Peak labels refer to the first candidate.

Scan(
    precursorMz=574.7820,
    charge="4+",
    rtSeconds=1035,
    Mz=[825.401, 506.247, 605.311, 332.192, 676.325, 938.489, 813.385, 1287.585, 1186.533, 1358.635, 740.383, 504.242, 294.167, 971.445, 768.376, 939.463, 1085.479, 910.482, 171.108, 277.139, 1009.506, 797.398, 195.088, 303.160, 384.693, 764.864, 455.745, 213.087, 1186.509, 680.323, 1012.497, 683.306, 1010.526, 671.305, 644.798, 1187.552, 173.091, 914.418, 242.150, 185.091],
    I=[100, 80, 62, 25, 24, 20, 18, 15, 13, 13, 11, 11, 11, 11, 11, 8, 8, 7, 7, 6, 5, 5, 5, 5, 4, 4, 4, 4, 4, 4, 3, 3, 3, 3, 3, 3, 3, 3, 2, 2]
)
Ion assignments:
m/z 332.192: y3 +GQK
m/z 504.242: y5 +GD
m/z 676.325: y7 +AT
m/z 813.385: y8 +H
m/z 914.418: y9 +T
m/z 971.445: y10 +G
m/z 1085.479: y11 +N
m/z 1186.533: y12 +T
m/z 1287.585: y13 +T
m/z 1358.635: y14 +A
m/z 764.864: y16^2 +GL
m/z 294.167: b2 +HR
m/z 506.247: b4 +PD
m/z 605.311: b5 +V
m/z 303.160: b5^2
m/z 768.376: b6 +Y
m/z 384.693: b6^2
m/z 825.401: b7 +G
m/z 938.489: b8 +L
m/z 1009.506: b9 +A
m/z 671.305: y14-17^2
m/z 277.139: b2-17
m/z 740.383: a6
m/z 797.398: a7
m/z 910.482: a8
m/z 173.091: int AT
m/z 185.091: int PD-28
m/z 213.087: int PD
m/z 242.150: int GLA
Matches:
#1 HRPDVYGLATTNGTHATGDGQK, probability 99%
Modifications: none
Molecular formula: C96H150N32O34
Error: -0.1 ppm
Bond coverage: 15 of 21
Taxon: Sordaria macrospora
Measured neutral mass: 2295.099 Da
Order not shown by the fragments: H1-R2, P3-D4, A16-T17, G18-D19, G20-K22

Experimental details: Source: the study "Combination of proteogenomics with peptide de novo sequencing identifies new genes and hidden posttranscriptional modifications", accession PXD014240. Species: Sordaria macrospora. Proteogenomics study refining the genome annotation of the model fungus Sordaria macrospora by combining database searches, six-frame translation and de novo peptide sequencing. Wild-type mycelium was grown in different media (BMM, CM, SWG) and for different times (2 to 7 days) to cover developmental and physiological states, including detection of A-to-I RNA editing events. Recorded for this sample: strain: R19027 (wild type); genotype: wild type; genome: PRJNA391581; material: mycelium; time: 7 days; medium: BMM liquid medium; method: trypsin digestion, pH 8. Cleavage enzyme: trypsin.